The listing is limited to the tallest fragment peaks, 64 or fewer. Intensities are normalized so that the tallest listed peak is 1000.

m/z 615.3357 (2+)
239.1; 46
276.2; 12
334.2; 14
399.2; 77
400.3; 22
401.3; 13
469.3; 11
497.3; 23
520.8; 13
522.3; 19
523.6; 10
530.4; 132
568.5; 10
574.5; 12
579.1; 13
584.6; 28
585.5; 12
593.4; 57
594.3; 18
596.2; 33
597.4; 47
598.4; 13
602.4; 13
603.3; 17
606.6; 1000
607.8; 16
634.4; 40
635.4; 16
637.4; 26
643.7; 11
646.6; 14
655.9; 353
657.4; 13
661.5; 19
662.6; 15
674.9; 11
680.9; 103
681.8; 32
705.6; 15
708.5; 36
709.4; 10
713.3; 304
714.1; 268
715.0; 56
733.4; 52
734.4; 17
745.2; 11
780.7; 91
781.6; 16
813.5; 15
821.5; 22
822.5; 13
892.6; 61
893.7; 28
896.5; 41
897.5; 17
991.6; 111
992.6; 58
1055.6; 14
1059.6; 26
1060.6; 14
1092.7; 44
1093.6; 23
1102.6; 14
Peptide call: HTVALDSLAFR
ID confidence: almost certain
Not ruled out: nothing close
Modifications: none; Formula: C55H88N16O16; Calculated mass: 1228.6564 Da; Matched intensity: 42%; Backbone bonds with an ion: 6 of 10; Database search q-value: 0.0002; Source protein: Uncharacterized protein (CHLRE_17g744147v5, A0A2K3CS00); Residues: 422-432; Organism: Chlamydomonas reinhardtii; Measured neutral mass: 1228.657 Da; Order not shown by the fragments: S7-R11
Annotated peaks: b_2 239.1, y_5 593.4, y_5 isotope 594.3, p-H2O++ 606.6, b_6 637.4, y_6 708.5, y_6 isotope 709.4, y_7 821.5, y_7 isotope 822.5, y_8 892.6, y_8 isotope 893.7, y_9 991.6, y_9 isotope 992.6, y_10 1092.7, y_10 isotope 1093.6

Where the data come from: The sample was taken from Chlamydomonas reinhardtii. Conditions of this sample: run type: fraction series; strain: UTEX 2337 (cell wall-less); material: whole cells; extract: nuclear extract (CelLytic PN kit); method: size exclusion fractionation (BioSep-SEC-s4000), Orbitrap Fusion; fraction: 27. Digest: trypsin. Fragment m/z values are accurate only to about 0.5.